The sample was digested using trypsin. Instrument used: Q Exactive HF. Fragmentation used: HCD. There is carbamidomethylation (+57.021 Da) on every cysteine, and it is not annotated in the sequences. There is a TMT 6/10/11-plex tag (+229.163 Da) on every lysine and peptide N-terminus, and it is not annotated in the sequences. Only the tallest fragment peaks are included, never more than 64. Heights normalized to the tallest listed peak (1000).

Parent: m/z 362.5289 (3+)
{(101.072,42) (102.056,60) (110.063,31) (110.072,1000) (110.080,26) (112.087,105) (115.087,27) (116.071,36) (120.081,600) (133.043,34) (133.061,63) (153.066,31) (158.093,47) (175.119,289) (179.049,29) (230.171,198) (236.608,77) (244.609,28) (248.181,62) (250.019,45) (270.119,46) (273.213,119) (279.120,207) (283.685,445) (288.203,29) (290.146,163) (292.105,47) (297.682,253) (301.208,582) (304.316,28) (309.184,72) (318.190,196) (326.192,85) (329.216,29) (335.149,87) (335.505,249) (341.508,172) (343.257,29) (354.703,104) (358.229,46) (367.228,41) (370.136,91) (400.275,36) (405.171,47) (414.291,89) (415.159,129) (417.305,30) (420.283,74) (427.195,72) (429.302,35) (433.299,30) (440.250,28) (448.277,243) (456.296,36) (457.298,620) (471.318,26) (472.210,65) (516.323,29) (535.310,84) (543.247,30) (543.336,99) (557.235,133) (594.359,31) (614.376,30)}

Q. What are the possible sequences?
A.
1. ALEAHCR | 99%

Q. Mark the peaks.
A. 175.119 y1, 335.149 y2, 472.210 y3, 236.608 y3^2, 543.247 y4, 301.208 b1, 414.291 b2, 543.336 b3, 614.376 b4, 158.093 y1-17, 273.213 a1, 102.056 immonium E, 110.072 immonium H, 112.087 immonium R-17, 133.043 immonium C(cam), 230.171 tag ion